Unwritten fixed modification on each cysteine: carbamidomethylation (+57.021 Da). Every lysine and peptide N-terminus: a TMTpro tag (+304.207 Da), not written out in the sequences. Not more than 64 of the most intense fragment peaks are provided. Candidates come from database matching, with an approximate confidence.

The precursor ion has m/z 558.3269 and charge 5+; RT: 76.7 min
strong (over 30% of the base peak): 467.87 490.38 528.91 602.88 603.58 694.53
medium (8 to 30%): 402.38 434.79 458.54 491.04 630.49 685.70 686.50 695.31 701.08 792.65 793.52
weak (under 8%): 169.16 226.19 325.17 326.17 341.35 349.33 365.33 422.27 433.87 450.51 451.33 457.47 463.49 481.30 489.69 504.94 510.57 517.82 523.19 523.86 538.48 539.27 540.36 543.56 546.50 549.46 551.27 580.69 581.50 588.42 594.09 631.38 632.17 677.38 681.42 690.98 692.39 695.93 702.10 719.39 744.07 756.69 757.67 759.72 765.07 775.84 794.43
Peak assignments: 451.33: y1 +K | 630.49: y8 2+ | 694.53: y9 2+ +Q | 744.07: y10 2+ +V | 792.65: y11 2+ +P | 528.91: y11 3+ | 490.38: b3 2+ +EKL | 602.88: b5 2+ +PQ | 701.08: b7 2+ +PV | 765.07: b8 2+ +Q | 685.70: y9-H2O 2+ or y9-NH3 2+
Peptide: EKLPQPVQVDPVTHCK (99%)
PTMs: only the fixed ones
Formula: C106[13C]21H210N26[15N]6O34S
Theoretical neutral mass: 2786.5935 Da
Share of listed intensity explained: 52%
Cleavages seen: 6 of 15
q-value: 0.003
Precursor neutral mass: 2786.598 Da
Order not shown by the fragments: E1-L3, P4-Q5, V9-C15

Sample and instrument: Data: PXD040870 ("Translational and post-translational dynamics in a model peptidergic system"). The sample is from Rattus norvegicus. Proteome and phosphoproteome of rat supraoptic nucleus (neuronal cell bodies) and neurointermediate lobe (axonal terminals) were compared between control rats and rats water-deprived for 48 hours. Samples were TMTpro 16-plex labelled, pooled and fractionated by high pH reversed-phase chromatography before LC-MS/MS. The sample: strain: Sprague Dawley; material: supraoptic nucleus (neuronal cell bodies); group: treatments mixed within TMT plex: control and 48 h water deprivation; fraction: 13. Protein digestion was performed with trypsin. The mass spectrometer used was Orbitrap Fusion Lumos, with CID as the fragmentation method. Fragment m/z values are accurate only to about 0.5.